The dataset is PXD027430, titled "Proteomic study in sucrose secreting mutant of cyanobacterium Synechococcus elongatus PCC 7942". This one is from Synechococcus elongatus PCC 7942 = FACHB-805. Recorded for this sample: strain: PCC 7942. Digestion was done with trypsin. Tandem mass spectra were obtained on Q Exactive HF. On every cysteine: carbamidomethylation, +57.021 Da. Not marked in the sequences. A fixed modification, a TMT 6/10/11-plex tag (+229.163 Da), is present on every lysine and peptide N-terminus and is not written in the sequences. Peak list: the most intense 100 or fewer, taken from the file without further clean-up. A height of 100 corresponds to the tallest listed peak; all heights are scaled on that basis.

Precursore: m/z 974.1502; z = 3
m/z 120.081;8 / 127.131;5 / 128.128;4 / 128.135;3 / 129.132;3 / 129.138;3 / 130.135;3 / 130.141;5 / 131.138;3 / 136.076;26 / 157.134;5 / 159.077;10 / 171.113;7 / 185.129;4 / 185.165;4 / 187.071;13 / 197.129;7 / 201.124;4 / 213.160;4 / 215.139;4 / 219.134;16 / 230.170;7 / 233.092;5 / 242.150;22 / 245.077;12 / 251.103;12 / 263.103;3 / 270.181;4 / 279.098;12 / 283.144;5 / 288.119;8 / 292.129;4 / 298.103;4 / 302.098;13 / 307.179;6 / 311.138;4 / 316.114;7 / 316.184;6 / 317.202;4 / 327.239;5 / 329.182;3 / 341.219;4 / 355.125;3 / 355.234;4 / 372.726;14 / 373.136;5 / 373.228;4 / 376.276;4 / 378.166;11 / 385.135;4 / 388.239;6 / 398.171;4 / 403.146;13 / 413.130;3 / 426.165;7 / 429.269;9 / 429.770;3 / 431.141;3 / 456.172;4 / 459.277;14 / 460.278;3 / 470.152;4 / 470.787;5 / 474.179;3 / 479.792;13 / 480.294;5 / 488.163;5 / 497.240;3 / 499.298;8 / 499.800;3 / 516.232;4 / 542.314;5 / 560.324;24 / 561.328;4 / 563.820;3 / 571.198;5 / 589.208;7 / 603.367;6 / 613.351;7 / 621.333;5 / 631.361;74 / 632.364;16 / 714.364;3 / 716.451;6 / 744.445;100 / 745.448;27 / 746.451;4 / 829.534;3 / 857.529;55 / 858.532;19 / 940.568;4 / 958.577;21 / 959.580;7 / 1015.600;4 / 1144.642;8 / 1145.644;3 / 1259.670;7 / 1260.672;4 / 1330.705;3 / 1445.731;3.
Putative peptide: SAATALLTGEDADEAGAYFDYVIGALS
Confidence: 99%
Could also be: -
Modifications: only the fixed ones
Molecular formula: C127[13C]4H199N28[15N]O46
Explained intensity: 83%
Bonds covered: 14 of 26
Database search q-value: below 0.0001
Protein: Allophycocyanin alpha chain (apcA, P06112)
Position in protein: 135-161
Species: Synechococcus sp.
Precursor neutral mass: 2919.429 Da
Residues whose order the peaks leave open: E14-A25, L26-S27
Labelled peaks: 120.081: Imm-F, 127.131: reporter, 128.128: reporter, 128.135: reporter, 129.132: reporter, 129.138: reporter, 130.135: reporter, 130.141: reporter, 131.138: reporter, 136.076: Imm-Y, 157.134: internal AL-28, 159.077: internal TG, 171.113: internal IG, 185.129: internal AL, 185.165: internal VI-28, 187.071: internal GE, 197.129: internal LT-18, 201.124: y_2-18, 213.160: internal VI, 215.139: internal LT, 219.134: y_2, 230.170: intact tag, 242.150: internal IGA, 245.077: internal ED, 251.103: internal DY-28, 263.103: internal FD, 270.181: internal VIG, 279.098: internal DY, 283.144: internal YF-28, 288.119: internal TGE, 292.129: internal GAY, 298.103: internal EDA-18, 302.098: internal GED, 311.138: internal YF, 316.114: internal EDA, 317.202: b_1, 329.182: y_4-18, 341.219: internal VIGA, 355.234: internal IGAL, 373.136: internal GEDA, 378.166: internal DYV, 388.239: b_2, 403.146: internal TGED, 426.165: internal YFD, 431.141: internal EDAD, 459.277: b_3, 460.278: b_3 M+1, 542.314: b_4-18, 560.324: b_4, 561.328: b_4 M+1, 603.367: a_5, 613.351: b_5-18, 631.361: b_5, 632.364: b_5 M+1, 716.451: a_6, 744.445: b_6, 745.448: b_6 M+1, 746.451: b_6 M+2, 829.534: a_7, 857.529: b_7, 858.532: b_7 M+1, 940.568: b_8-18, 958.577: b_8, 959.580: b_8 M+1, 1015.600: b_9, 1144.642: b_10, 1145.644: b_10 M+1, 1259.670: b_11, 1260.672: b_11 M+1, 1330.705: b_12, 1445.731: b_13